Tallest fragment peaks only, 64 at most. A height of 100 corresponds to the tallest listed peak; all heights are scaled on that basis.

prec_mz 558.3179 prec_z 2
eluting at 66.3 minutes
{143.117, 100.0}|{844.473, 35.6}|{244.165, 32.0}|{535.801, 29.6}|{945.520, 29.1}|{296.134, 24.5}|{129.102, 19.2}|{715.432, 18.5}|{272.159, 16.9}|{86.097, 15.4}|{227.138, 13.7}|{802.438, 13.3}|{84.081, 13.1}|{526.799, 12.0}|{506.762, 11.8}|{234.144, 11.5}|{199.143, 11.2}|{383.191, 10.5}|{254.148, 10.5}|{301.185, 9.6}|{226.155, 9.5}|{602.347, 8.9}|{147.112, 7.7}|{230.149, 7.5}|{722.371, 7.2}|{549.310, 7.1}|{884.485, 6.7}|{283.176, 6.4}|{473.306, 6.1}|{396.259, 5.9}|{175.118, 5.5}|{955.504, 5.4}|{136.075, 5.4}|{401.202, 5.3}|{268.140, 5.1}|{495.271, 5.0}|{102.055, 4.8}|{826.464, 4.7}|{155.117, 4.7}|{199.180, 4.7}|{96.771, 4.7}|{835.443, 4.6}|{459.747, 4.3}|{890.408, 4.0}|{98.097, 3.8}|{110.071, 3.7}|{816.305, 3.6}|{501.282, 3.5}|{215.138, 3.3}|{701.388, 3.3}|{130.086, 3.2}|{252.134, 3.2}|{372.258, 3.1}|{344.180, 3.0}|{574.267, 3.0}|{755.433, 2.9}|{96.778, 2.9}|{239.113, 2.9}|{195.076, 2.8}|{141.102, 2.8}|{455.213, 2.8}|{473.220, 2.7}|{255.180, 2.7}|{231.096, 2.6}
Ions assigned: 147.112 (y1) | 244.165 (y2) | 372.258 (y3) | 473.306 (y4) | 602.347 (y5) | 715.432 (y6) | 844.473 (y7) | 945.520 (y8) | 272.159 (b2) | 401.202 (b3) | 129.102 (y1-H2O) | 130.086 (y1-NH3) | 226.155 (y2-H2O) | 227.138 (y2-NH3) | 826.464 (y7-H2O) | 254.148 (b2-H2O) | 383.191 (b3-H2O) | 143.117 (a1) | 549.310 (precursor-H2O²⁺) | 230.149 (internal-TK) | 231.096 (internal-TE) | 344.180 (internal-TEL) | 473.220 (internal-TELE) | 84.081 (Imm-K-NH3) | 86.097 (Imm-L/I) | 102.055 (Imm-E)
Candidates:
1) [Carbamidomethyl]-LTELETKPK (confidence 0.80)

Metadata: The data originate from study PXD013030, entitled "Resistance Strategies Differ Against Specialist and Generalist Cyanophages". Sample conditions: organism: Synechococcus; treatment: cyanophage infection. Cleavage enzyme: trypsin. How were the spectra acquired? On Q Exactive, using HCD.